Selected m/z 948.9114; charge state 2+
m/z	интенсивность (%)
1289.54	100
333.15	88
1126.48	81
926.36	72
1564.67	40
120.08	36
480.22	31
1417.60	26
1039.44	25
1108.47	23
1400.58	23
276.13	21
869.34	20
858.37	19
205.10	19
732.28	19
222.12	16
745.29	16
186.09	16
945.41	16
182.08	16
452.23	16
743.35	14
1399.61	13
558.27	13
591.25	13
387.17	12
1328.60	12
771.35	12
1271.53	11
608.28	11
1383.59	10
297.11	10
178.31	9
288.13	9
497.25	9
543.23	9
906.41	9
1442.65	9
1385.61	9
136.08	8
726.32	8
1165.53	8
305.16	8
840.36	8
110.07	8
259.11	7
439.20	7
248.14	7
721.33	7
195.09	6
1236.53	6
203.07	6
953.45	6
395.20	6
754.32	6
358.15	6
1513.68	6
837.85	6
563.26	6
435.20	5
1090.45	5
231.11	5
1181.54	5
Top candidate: FGQFQYSIGHYGGASDY (very high)
Modifications: none
Theoretical neutral mass: 1895.8115 Da
Bond coverage: 14 of 16
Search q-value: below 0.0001
Measured neutral mass: 1895.808 Da
Specificity: one end was not made by the enzyme
Order taken from the database: F1-G2
Annotated peaks: y1 (182.08), y2 (297.11), y7 (732.28), y8 (869.34), y9 (926.36), y10 (1039.44), y11 (1126.48), y12 (1289.54), y13 (1417.60), y14 (1564.67), b2 (205.10), b3 (333.15), b4 (480.22), b5 (608.28), b6 (771.35), b7 (858.37), b10 (1165.53), b11 (1328.60), b13 (1442.65), b14 (1513.68), y11-H2O (1108.47), y12-H2O (1271.53), y13-NH3 (1400.58), y15-H2O²⁺ (837.85), b5-NH3 (591.25), b6-NH3 (754.32), b7-H2O (840.36), b8-H2O (953.45), a3 (305.16), a4 (452.23), a6 (743.35), internal GQ (186.09), internal GH (195.09), internal SD (203.07), internal QF-CO (248.14), internal QF (276.13), internal GHY (358.15), internal SIGH (395.20), internal FQY (439.20), immonium H (110.07), immonium F (120.08), immonium Y (136.08)

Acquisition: The study covers Yarrowia lipolytica and Rhodotorula toruloides. Recorded for this sample: strain: IFO0880; material: cells; method: label-free data-dependent acquisition, Orbitrap Fusion Lumos. The proteins had been digested by trypsin. The fragmentation method was HCD.